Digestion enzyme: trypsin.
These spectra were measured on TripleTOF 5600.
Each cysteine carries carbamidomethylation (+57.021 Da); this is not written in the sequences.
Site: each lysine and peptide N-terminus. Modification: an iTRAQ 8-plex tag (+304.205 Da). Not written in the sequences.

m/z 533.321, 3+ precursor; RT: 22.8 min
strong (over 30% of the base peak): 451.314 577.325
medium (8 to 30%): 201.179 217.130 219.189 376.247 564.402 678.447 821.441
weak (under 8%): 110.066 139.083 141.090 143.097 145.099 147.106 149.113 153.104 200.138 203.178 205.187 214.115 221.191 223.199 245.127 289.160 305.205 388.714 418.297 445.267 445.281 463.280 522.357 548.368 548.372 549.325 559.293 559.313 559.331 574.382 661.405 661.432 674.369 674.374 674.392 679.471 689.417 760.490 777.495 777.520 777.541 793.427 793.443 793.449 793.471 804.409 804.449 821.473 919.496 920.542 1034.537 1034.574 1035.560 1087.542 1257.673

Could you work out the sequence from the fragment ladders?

Precursor (3+) at m/z 533.321: neutral mass 1596.941 Da.

Start at 19.018 (water plus a proton) and follow the y series from the C-terminus:
y1 451.314: +432.296 = K(+304.21)
y2 564.402: +113.088 = L/I
y3 678.447: +114.045 = N
y4 777.520: +99.073 = V
Interval from the last y ion to the full peptide (MH+): 820.43 = a stretch of undetermined residues

The b ions, taken from the N-terminus, build up from a proton (1.007):
b1 376.247: +375.240 = A with the terminal +304.21
b2 463.280: +87.033 = S
b3 577.325: +114.045 = N
b4 674.374: +97.049 = P
b5 821.441: +147.067 = F

The matched sequence, ASNPFVNLK, has a theoretical mass of 1596.945 Da. Caveat: nothing in these steps tells L from I.

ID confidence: 99%
Assigned peaks: 451.31 y1 | 564.40 y2 | 678.45 y3 | 777.52 y4 | 376.25 b1 | 463.28 b2 | 577.33 b3 | 674.37 b4 | 821.44 b5 | 1034.57 b7 | 760.49 y4-NH3 | 445.27 b2-H2O | 559.31 b3-H2O | 804.41 b5-NH3 | 549.33 a3 | 793.45 a5 | 245.13 PF internal